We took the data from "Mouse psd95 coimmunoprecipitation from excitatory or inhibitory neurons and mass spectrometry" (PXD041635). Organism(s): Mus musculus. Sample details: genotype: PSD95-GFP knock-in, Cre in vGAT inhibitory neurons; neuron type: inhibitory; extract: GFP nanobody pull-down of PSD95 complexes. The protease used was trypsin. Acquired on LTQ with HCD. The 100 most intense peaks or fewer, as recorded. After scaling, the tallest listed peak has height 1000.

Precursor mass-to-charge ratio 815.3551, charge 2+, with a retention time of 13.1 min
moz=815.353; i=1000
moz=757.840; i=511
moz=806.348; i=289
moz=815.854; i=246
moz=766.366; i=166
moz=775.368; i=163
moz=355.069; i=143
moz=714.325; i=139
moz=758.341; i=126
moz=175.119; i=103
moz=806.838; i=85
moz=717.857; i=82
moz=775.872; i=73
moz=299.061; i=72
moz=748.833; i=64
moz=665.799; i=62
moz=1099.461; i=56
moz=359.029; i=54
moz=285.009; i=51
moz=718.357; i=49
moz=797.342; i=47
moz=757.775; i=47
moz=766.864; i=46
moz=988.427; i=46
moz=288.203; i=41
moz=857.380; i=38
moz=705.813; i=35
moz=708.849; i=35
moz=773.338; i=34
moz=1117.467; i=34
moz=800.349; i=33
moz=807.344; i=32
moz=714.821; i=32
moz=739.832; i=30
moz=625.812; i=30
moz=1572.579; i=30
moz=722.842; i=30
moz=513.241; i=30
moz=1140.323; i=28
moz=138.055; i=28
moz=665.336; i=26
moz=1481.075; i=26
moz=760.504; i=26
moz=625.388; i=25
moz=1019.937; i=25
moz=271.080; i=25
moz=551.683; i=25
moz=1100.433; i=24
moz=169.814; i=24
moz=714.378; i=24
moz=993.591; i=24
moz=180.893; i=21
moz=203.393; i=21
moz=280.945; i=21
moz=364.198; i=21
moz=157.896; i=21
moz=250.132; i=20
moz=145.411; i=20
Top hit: DSPGRESQY[+79.9663]QNLR
Certainty: 95%
Modifications: phosphorylation on Y9
Error: +0.8 ppm
Intensity explained: 70%
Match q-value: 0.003
Protein: IQ motif and SEC7 domain-containing protein 2 (Iqsec2, Q5DU25)
Location: 81-93
Species: Mus musculus
What each peak is: 175.119 -> y(1), 288.203 -> y(2), 513.241 -> b(5), 665.799 -> y(10)++, 705.813 -> y(11)-NH3++, 714.325 -> y(11)++, 714.821 -> y(11)++ iso1, 748.833 -> y(12)-H2O++, 757.840 -> y(12)++, 758.341 -> y(12)++ iso1, 766.366 -> parent-H3PO4++, 766.864 -> parent-H3PO4++ iso1, 773.338 -> y(5), 806.348 -> parent-H2O++, 806.838 -> parent-NH3++, 807.344 -> parent-NH3++ iso1, 815.353 -> parent++, 815.854 -> parent++ iso1, 857.380 -> b(8), 988.427 -> y(7), 1099.461 -> y(8)-H2O, 1100.433 -> y(8)-NH3, 1117.467 -> y(8)